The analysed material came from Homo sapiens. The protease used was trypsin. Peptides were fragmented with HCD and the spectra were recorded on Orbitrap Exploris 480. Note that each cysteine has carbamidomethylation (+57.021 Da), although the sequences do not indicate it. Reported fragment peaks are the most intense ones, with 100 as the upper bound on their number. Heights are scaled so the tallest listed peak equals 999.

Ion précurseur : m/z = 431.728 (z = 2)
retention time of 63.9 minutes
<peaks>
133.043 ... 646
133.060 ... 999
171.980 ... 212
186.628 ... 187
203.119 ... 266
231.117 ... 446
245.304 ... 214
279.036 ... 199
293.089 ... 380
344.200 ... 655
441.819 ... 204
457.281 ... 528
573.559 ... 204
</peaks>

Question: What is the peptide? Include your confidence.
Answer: MVILLCN, confident, 98%

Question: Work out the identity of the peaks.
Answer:
  133.060 y1
  293.089 y2
  231.117 b2
  344.200 b3
  457.281 b4
  203.119 a2
  133.043 imm. C(cam)

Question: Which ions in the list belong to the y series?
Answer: y1 and y2.